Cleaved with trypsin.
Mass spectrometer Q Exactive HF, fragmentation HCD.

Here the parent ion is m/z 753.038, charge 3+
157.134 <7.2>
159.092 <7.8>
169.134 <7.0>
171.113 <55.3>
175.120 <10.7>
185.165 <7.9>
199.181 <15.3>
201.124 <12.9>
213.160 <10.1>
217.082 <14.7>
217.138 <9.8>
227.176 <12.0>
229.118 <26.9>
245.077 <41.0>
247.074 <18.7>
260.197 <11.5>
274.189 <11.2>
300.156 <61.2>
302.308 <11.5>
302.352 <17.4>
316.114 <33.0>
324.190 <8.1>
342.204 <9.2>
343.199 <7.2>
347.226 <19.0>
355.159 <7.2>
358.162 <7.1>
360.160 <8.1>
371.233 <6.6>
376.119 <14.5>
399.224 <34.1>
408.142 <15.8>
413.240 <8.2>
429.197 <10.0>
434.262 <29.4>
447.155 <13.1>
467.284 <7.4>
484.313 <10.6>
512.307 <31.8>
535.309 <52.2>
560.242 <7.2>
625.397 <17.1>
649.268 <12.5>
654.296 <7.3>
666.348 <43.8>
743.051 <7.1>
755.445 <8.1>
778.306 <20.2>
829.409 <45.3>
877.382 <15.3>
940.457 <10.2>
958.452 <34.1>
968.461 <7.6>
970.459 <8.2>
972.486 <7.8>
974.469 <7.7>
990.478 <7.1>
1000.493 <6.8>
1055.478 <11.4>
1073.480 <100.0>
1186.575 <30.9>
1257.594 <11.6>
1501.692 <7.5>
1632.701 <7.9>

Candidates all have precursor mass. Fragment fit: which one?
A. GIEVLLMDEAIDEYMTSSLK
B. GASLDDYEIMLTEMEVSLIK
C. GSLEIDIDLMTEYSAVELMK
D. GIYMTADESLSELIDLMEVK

(A)

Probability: 0.99
Ion assignments: b2+ 171.113; VL-CO internal 185.165; LL-CO internal 199.181; SL internal 201.124; VL internal 213.160; DE-CO internal 217.082; LL internal 227.176; EV internal 229.118; DE internal 245.077; MD internal 247.074; y2+ 260.197; b3+ 300.156; DEA internal 316.114; IEV-H2O internal 324.190; IEV internal 342.204; y3+ 347.226; IDE internal 358.162; LMD internal 360.160; MDE internal 376.119; b4+ 399.224; DEY internal 408.142; DEAI internal 429.197; y4+ 434.262; MDEA internal 447.155; a5+ 484.313; b5+ 512.307; y5+ 535.309; b6+ 625.397; y6+ 666.348; y7+ 829.409; y8-H2O+ 940.457; y8+ 958.452; y17-H2O++ 970.459; b9+ 1000.493; y9-H2O+ 1055.478; y9+ 1073.480; y10+ 1186.575; y11+ 1257.594; y13+ 1501.692; y14+ 1632.701